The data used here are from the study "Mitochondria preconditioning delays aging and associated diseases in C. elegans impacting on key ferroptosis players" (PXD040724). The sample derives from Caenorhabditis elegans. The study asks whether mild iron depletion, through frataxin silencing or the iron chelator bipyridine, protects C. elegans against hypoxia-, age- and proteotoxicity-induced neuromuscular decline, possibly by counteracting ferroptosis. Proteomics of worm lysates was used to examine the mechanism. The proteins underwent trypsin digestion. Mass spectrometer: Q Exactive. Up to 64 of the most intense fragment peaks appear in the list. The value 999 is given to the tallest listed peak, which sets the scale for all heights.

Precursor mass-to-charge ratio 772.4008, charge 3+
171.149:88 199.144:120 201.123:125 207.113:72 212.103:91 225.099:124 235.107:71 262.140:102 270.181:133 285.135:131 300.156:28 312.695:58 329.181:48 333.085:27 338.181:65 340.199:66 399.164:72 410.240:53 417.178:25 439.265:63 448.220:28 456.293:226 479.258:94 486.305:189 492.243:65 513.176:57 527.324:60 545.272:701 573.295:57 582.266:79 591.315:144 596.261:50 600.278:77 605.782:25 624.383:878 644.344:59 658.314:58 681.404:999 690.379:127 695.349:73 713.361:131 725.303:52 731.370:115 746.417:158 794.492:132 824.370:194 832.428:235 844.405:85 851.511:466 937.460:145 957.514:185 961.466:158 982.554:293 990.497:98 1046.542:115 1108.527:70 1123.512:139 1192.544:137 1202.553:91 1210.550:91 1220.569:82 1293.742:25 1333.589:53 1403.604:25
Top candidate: VVAYSAVGC(cam)DPTIMGIGPAPAIR
Match confidence: 0.99
Modified residues: carbamidomethylation on C9; Molecular formula: C102H167N27O30S2; Calculated mass: 2314.1814 Da; Share of listed intensity explained: 47%; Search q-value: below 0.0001; Protein match: 3-ketoacyl-CoA thiolase, mitochondrial (acaa-2, O45552); Organism: Caenorhabditis elegans; Observed mass: 2314.181 Da
Marked peaks:
171.149: a2
199.144: b2
207.113: int. AY-28
235.107: int. AY
270.181: b3
312.695: y6(2+)
333.085: int. GC(cam)D
439.265: y4-17
456.293: y4
527.324: y5
573.295: b6-18
591.315: b6
624.383: y6
681.404: y7
690.379: b7
794.492: y8
851.511: y9
982.554: y10
1202.553: b12-18
1220.569: b12
1293.742: y13